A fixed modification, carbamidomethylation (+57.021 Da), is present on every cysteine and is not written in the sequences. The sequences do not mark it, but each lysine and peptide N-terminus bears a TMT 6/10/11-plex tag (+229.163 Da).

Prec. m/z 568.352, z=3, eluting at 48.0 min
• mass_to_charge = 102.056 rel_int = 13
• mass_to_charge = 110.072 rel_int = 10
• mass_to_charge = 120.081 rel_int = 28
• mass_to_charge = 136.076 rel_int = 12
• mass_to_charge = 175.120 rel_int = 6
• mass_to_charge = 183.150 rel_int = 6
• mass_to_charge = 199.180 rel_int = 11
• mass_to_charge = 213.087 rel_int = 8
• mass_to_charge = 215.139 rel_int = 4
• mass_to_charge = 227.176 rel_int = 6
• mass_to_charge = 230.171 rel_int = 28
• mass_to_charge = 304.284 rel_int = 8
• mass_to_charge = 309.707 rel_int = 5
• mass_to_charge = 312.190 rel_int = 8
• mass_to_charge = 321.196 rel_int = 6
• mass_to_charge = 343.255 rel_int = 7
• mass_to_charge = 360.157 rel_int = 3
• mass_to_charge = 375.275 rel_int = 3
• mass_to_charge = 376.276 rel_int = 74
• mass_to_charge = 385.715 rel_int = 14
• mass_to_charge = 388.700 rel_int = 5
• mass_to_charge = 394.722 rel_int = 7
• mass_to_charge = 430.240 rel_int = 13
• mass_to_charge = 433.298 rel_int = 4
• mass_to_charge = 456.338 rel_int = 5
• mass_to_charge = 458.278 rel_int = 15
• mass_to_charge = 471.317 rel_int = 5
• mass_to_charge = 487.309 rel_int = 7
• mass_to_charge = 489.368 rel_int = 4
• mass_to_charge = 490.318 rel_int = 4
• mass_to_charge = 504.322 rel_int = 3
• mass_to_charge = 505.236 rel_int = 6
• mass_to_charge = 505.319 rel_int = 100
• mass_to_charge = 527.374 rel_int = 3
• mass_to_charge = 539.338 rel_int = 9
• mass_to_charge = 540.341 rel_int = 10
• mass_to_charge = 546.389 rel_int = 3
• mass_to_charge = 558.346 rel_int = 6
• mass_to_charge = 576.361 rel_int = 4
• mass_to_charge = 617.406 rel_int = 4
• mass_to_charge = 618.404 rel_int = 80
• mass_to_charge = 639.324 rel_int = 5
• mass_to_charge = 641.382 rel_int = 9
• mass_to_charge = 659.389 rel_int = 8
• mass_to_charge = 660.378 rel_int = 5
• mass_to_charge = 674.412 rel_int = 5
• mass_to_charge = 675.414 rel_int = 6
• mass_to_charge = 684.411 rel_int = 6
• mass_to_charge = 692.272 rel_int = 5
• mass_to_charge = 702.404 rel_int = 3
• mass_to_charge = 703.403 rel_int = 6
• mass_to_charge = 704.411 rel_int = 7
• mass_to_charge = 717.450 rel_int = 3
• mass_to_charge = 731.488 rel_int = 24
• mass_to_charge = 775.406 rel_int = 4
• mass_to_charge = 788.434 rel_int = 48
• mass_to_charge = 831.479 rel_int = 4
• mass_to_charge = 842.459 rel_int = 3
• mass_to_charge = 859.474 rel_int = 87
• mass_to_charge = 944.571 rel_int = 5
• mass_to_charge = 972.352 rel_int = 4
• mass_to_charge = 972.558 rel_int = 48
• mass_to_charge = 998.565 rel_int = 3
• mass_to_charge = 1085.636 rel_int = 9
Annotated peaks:
y1 376.276
y2 505.319
y3 618.404
y3²⁺ 309.707
y4 731.488
b1 343.255
b2 471.317
b3 558.346
b4 659.389
b5 788.434
b6 859.474
b7 972.558
b8 1085.636
y2-H2O 487.309
b4-H2O 641.382
a6 831.479
LL-CO internal 199.180
LL internal 227.176
imm. E 102.056
cleaved tag 230.171
Peptide candidates: {"LQSTEALLLEK": 0.99}
Calculated monoisotopic mass: 1702.0282 Da; Intensity explained: 67%; Backbone bonds with an ion: 10 of 10; Protein: Myosin phosphatase Rho interacting protein (Mprip, A0A0G2JUR5); Residues: 963-973; Order not shown by the fragments: none

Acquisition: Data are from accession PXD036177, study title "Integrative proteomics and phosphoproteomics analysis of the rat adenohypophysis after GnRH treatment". Sample origin: Rattus norvegicus. Adenohypophysis lysed in 8 M urea, reduced, alkylated, trypsin digested, TMT labelled, high-pH reverse-phase fractionated, IMAC phosphopeptide enrichment; EASY-nLC 1200 nanoLC coupled to Q Exactive HF-X, DDA, MaxQuant. The sample: material: adenohypophysis; multiplexed conditions: negative control and GnRH (gonadorelin) treated. Digestion: trypsin. MS2 fragmentation method: HCD.